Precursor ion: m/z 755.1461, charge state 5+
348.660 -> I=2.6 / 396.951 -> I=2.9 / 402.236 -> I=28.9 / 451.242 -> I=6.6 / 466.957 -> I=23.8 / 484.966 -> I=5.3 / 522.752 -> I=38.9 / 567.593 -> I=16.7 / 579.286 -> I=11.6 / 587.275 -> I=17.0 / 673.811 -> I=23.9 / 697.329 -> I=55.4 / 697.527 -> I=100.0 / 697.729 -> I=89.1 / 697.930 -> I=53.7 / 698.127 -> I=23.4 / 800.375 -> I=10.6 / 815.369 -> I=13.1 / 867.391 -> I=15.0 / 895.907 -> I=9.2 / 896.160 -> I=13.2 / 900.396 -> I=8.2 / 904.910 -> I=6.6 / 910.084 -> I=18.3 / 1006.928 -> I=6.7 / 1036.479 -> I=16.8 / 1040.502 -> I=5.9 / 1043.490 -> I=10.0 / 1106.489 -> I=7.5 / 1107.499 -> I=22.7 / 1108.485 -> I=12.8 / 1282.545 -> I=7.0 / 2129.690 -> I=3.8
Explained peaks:
522.752 → y8^2
587.275 → y9^2 +E
815.369 → y13^2
1036.479 → y17^2
697.329 → y29^5
1043.490 → b10
567.593 → b15^3
910.084 → b24^3
1006.928 → b18-NH3^2
697.527 → y29^5 M+1
697.729 → y29^5 M+2
697.930 → y29^5 M+3
Suggested sequence: SSDERPVSGQDRDRDSQNLQAQEEERDFHNAR [0.60]
Observed mass: 3770.694 Da

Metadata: Biological source: Mus musculus. The digestion used trypsin. Instrument used: Q Exactive HF-X. Fragmentation used: HCD.